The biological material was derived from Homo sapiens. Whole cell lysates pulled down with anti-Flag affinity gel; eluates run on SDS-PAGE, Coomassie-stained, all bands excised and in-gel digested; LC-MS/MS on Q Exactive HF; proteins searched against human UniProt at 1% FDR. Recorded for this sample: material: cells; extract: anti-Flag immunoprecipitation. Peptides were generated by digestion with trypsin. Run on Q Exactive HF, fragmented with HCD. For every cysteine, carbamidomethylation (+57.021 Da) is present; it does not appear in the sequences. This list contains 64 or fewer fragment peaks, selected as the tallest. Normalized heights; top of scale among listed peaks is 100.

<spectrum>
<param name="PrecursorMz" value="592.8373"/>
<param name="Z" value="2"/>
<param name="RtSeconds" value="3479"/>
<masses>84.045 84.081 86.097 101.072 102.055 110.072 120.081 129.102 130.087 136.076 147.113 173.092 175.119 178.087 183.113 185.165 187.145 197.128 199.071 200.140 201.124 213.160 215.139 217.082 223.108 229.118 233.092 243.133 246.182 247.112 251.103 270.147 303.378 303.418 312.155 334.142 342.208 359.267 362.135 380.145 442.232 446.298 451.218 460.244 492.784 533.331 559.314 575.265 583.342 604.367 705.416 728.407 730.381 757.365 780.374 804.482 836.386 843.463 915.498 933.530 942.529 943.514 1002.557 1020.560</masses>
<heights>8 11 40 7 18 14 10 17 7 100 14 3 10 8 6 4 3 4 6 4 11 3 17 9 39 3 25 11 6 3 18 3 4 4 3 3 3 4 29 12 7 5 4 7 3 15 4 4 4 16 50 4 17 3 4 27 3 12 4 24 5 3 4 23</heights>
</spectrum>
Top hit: EIVLGNVQNAK
Reliability: 99%
Chemical formula: C51H89N15O17; Theoretical neutral mass: 1183.6561 Da; Intensity explained: 31%; Protein match: U5 small nuclear ribonucleoprotein 200 kDa helicase (SNRNP200, O75643); Residues: 904-914; Species: Homo sapiens; Measured neutral mass: 1183.660 Da; Termini: one end was not made by the enzyme; Stretches of unproven order: E1-I2, G5-N6, Q8-A10
Ion assignments: Imm-L/I = 86.097 | b10-H2O = 1020.560 | a1 = 102.055 | y1-H2O = 129.102 | a2 = 215.139 | y7 = 730.381 | y1 = 147.113 | y8 = 843.463 | b2 = 243.133 | y2-NH3 = 201.124 | Imm-K-NH3 = 84.081 | Imm-E-H2O = 84.045 | y4 = 460.244 | y1-NH3 = 130.087 | Imm-Q = 101.072 | y9 = 942.529 | y5 = 559.314 | y2-H2O = 200.140 | b3 = 342.208